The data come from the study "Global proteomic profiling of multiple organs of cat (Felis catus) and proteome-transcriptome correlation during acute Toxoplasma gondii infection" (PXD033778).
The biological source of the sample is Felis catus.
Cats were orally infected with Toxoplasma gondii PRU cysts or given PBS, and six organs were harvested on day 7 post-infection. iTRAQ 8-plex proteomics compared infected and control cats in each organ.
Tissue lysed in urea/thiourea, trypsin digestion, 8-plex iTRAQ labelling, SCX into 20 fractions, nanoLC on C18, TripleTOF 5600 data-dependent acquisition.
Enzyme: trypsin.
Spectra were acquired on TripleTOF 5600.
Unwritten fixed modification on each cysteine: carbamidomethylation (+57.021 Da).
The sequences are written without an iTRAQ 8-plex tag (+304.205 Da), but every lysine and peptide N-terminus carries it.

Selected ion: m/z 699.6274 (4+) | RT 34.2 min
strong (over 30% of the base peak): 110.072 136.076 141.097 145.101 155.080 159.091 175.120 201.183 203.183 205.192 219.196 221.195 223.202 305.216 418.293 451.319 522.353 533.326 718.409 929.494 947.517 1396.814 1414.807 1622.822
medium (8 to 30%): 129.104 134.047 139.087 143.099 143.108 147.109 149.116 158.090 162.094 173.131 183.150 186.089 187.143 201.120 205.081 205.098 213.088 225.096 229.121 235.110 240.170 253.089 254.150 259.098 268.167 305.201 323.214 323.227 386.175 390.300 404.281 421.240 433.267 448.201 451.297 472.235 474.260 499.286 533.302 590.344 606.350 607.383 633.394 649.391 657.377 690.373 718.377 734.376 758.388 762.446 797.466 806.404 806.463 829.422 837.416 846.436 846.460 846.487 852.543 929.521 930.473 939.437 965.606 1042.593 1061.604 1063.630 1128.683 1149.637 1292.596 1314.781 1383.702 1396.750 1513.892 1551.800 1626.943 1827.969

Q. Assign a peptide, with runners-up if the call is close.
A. IDGQQTIIACIESHQFQAK [almost certain]

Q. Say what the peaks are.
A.
451.319: y(1)
418.293: b(1)
929.494: b(6)-H2O
533.326: b(2)
110.072: imm H
718.409: b(4)
1622.822: y(11)
522.353: y(2)
947.517: b(6)
846.460: b(5)
1551.800: y(10)
930.473: b(6)-NH3
1149.637: y(7)
590.344: b(3)
797.466: y(4)
829.422: b(5)-NH3
633.394: y(3)-NH3
390.300: a(1)
1042.593: b(7)-H2O

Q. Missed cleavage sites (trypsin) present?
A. The peptide contains none.

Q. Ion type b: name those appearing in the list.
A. b1, b2, b3, b4, b5 and b6.

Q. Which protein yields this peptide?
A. F-actin-capping protein subunit alpha-2 (CAPZA2, A0M8S9), residues 148 to 166.